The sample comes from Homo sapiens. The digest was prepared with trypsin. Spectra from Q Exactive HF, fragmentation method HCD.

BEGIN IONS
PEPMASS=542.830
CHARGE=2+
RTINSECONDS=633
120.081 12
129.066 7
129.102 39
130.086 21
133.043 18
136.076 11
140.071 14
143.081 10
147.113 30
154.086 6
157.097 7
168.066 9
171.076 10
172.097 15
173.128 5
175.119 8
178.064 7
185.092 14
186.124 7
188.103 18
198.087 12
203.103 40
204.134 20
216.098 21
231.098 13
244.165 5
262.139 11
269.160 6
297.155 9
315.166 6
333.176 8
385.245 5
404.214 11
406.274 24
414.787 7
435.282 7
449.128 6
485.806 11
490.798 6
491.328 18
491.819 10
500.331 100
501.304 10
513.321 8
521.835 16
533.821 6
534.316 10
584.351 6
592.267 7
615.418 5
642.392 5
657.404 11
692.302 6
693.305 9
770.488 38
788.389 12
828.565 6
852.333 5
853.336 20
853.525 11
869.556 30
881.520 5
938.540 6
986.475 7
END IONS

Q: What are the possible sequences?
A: NTVLRPSLGK, confident, 99%

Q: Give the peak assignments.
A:
m/z 129.10: y1-H2O
m/z 130.09: y1-NH3
m/z 147.11: y1
m/z 186.12: y2-H2O
m/z 188.10: a2
m/z 198.09: b2-H2O
m/z 204.13: y2
m/z 216.10: b2
m/z 297.16: b3-H2O
m/z 315.17: b3
m/z 435.28: y8^2+
m/z 485.81: y9^2+
m/z 501.30: y5
m/z 533.82: precursor-H2O^2+
m/z 534.32: precursor-NH3^2+
m/z 584.35: b5
m/z 657.40: y6
m/z 770.49: y7
m/z 853.53: a8
m/z 869.56: y8
m/z 881.52: b8
m/z 938.54: b9

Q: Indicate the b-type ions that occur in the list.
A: b2, b3, b5, b8 and b9.

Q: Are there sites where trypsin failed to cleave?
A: Count: 0.

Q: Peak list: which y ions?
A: y1, y2, y5, y6, y7, y8 and y9.

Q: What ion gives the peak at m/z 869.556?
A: The ion observed at m/z 869.556 is y8. It represents the last 8 residues (VLRPSLGK), charge 1+.